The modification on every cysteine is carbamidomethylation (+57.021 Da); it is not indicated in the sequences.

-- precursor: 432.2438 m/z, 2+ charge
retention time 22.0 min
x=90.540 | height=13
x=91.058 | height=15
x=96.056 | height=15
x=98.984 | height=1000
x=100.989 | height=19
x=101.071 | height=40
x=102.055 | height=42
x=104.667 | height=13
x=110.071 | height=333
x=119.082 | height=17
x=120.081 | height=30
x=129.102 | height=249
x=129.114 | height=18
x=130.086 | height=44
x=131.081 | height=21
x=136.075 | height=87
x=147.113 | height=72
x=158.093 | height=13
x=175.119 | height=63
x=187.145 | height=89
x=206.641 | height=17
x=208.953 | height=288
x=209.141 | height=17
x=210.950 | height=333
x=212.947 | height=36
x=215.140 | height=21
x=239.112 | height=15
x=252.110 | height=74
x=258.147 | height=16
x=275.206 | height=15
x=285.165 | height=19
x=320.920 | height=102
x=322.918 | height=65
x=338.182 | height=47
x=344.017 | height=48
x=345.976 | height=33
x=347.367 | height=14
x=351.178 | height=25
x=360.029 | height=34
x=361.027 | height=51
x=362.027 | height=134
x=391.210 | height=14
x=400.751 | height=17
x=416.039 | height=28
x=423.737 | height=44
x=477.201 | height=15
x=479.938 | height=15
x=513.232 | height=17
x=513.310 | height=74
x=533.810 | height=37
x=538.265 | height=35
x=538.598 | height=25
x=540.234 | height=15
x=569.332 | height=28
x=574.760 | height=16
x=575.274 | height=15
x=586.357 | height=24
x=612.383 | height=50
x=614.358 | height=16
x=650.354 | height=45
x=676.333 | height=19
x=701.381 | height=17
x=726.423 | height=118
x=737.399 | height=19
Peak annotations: 101.071: immonium Q | 110.071: immonium H | 129.114: immonium R | 158.093: y1-NH3 | 175.119: y1 | 252.110: b2 | 351.178: b3 | 423.737: precursor-NH3++ | 513.310: y4 | 612.383: y5 | 726.423: y6
Leading candidate: HNVPQIR [0.95]
Chemical formula: C37H62N14O10
Theoretical neutral mass: 862.4773 Da
Error: -5.0 ppm
Explained intensity: 20%

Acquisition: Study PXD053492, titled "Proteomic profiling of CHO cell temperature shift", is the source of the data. The material is from Cricetulus griseus. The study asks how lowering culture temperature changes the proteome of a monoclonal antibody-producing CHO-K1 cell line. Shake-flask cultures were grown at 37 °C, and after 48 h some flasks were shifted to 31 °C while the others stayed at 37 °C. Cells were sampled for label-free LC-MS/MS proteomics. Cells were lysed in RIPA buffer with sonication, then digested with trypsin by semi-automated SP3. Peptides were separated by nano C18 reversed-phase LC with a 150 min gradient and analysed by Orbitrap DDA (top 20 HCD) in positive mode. Conditions of this sample: strain: CHO-K1 (monoclonal antibody producing); material: cells; medium: SFM-II; treatment: 37 °C (no shift). The peptides come from proteins digested with trypsin. Precursors were fragmented using HCD; instrument: Orbitrap Eclipse.